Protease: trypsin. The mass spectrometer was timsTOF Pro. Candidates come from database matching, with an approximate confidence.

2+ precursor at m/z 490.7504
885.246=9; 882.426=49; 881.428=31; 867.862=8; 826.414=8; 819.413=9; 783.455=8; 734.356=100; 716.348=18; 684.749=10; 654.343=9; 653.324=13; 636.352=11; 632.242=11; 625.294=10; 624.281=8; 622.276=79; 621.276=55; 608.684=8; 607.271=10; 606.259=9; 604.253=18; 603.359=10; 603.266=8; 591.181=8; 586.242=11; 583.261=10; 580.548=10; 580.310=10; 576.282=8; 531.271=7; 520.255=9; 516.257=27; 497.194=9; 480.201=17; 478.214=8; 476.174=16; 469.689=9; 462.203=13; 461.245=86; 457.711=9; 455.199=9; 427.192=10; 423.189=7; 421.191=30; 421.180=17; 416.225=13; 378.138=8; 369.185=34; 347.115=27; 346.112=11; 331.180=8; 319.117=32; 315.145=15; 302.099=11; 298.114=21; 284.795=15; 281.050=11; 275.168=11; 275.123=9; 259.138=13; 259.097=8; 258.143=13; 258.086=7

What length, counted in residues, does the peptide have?
Residues: 7.

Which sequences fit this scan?
VFLC(cam)WQK
Chance of being right: 99%

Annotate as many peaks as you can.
[(258.14, "y2-NH3"), (275.17, "y2"), (461.25, "y3"), (520.26, "b4"), (603.27, "y4-H2O"), (604.25, "y4-NH3"), (621.28, "y4"), (734.36, "y5"), (881.43, "y6")]

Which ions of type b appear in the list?
b4.

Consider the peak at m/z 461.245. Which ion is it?
That's y3 at m/z 461.245, in other words the last 3 residues (WQK), charge 1+.

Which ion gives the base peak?
The identity of the m/z 734.356 peak is y5: the last 5 residues (LCWQK), charge 1+.